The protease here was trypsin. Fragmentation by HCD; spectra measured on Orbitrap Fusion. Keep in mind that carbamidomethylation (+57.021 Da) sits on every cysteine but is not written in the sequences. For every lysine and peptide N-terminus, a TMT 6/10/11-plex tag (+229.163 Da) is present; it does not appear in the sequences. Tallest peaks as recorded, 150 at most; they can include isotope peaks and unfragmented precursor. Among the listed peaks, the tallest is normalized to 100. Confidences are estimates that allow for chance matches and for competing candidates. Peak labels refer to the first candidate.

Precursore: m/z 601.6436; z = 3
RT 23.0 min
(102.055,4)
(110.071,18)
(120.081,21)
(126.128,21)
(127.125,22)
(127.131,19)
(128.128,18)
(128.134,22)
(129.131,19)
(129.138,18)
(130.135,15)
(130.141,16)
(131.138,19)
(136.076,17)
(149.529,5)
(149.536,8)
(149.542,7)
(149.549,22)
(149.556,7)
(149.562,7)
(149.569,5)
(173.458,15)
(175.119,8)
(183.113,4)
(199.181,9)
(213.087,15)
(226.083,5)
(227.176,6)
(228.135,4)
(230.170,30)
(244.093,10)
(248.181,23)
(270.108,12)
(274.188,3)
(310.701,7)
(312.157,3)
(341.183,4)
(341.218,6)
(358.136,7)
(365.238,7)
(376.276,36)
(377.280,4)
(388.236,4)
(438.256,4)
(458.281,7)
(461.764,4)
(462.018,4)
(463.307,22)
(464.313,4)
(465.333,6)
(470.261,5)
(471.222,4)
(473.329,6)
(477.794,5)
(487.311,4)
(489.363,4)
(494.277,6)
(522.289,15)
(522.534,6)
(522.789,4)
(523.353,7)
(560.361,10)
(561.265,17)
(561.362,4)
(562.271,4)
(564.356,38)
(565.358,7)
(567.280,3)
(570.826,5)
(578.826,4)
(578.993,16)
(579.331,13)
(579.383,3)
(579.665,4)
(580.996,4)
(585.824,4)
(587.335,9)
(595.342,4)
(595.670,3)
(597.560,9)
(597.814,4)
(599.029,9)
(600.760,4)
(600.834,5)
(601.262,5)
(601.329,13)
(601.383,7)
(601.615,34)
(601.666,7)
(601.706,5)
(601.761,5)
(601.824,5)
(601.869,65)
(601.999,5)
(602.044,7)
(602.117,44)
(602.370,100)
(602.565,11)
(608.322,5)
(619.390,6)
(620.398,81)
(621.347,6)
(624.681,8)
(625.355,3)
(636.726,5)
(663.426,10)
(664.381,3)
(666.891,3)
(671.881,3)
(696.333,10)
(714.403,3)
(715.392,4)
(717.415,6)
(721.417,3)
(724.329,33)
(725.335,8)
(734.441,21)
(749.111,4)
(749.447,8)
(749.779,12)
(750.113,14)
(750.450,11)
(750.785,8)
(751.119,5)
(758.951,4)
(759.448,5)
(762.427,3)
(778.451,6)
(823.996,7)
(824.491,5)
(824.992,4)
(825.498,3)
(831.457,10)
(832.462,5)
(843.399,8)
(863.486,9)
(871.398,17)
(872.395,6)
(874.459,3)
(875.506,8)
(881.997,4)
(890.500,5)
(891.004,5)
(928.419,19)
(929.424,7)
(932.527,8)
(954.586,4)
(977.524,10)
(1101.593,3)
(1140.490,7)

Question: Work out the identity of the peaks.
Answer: 376.276 [y1 +K]; 463.307 [y2 +S]; 564.356 [y3 +T]; 663.426 [y4 +V]; 778.451 [y5 +D]; 875.506 [y6 +P]; 438.256 [y6++]; 932.527 [y7 +G]; 561.265 [b4]; 724.329 [b5 +Y]; 871.398 [b6 +F]; 928.419 [b7 +G]; 1140.490 [b9 +PD]; 696.333 [a5]; 843.399 [a6]; 270.108 [GPD internal]; 312.157 [PDV internal]; 120.081 [immonium F]; 136.076 [immonium Y]; 230.170 [intact tag]; 126.128 [tag reporter]; 127.125 [tag reporter]; 127.131 [tag reporter]; 128.128 [tag reporter]; 128.134 [tag reporter]; 129.131 [tag reporter]; 129.138 [tag reporter]; 130.135 [tag reporter]; 130.141 [tag reporter]; 131.138 [tag reporter]; 377.280 [y1 M+1]; 464.313 [y2 M+1]; 562.271 [b4 M+1]; 565.358 [y3 M+1]; 725.335 [b5 M+1]; 872.395 [b6 M+1]; 929.424 [b7 M+1]

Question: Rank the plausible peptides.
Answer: {"GGGCYFGPDVTSK": 0.99}

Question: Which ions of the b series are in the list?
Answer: b4, b5, b6, b7 and b9.

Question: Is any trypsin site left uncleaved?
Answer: Zero.

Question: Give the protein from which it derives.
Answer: Serine/threonine-protein phosphatase with EF-hands 1 (PPEF1, O14829), residues 377 to 389.

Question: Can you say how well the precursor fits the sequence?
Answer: m/z (calc) = 601.6431; error = +0.8 ppm.